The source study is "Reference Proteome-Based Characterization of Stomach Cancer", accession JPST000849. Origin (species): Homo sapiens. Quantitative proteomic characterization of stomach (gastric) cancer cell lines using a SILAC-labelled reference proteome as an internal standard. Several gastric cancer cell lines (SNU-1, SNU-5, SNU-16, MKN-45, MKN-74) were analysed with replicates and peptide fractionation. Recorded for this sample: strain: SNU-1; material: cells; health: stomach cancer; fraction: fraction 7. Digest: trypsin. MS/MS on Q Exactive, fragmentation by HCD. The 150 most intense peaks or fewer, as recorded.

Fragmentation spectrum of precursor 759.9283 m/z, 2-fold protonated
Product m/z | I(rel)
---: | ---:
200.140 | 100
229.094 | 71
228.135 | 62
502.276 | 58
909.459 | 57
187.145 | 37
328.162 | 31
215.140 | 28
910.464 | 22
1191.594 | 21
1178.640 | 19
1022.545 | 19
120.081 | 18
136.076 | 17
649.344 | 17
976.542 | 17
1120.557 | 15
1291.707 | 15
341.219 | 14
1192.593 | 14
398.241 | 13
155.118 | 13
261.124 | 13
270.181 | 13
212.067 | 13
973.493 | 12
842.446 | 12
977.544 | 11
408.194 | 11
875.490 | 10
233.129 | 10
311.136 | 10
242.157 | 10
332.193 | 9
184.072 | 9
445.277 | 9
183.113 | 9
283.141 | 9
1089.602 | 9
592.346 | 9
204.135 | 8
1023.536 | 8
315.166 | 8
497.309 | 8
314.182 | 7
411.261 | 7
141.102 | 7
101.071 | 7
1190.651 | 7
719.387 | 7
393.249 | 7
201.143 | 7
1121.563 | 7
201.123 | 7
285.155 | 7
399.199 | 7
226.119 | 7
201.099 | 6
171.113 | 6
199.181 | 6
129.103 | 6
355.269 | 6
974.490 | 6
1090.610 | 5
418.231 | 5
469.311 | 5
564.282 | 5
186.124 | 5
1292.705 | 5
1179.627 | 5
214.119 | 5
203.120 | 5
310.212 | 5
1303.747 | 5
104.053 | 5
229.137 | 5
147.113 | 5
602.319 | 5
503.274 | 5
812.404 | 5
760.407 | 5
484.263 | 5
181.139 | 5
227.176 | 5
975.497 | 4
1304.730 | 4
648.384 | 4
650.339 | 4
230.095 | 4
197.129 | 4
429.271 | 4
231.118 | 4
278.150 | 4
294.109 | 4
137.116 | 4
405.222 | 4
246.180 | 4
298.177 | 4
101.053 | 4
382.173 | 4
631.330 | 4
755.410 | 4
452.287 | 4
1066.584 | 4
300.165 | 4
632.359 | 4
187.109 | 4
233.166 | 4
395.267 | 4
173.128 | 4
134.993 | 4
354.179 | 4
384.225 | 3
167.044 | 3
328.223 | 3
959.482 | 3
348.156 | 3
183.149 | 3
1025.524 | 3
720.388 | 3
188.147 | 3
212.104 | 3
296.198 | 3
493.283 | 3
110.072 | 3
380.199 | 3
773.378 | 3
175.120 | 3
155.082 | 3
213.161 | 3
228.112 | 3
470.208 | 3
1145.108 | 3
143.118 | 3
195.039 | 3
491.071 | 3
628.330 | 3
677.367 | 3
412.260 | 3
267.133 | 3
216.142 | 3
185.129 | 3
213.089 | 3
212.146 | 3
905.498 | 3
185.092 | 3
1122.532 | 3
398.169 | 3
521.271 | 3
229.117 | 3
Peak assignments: 200.140 [a2] | 228.135 [b2] | 502.276 [y4] | 909.459 [y7] | 910.464 [y7 isotope] | 1178.640 [y10] | 1022.545 [y8] | 120.081 [Imm-F] | 136.076 [Imm-Y] | 649.344 [y5] | 1291.707 [y11] | 341.219 [b3] | 398.241 [b4] | 270.181 [int. IGV] | 408.194 [int. PYF] | 242.157 [y2] | 497.309 [b5] | 201.143 [a2 isotope] | 469.311 [a5] | 1292.705 [y11 isotope] | 310.212 [int. VIP] | 229.137 [b2 isotope] | 812.404 [y6] | 484.263 [y4-H2O] | 137.116 [y1-H2O] | 405.222 [y3] | 631.330 [y5-H2O] | 348.156 [int. PYS]
Suggested sequence: NIIGVIPYFPYSK[+8.0142]
Probability: 0.99
Other possibilities: -
Mods: a heavy SILAC label on K13; Molecular formula: C69[13C]6H111N13[15N]2O18; Monoisotopic mass: 1517.8374 Da; Mass error: +3.1 ppm; Share of listed intensity explained: 39%; Backbone bonds with an ion: 10 of 12; Taxon: Homo sapiens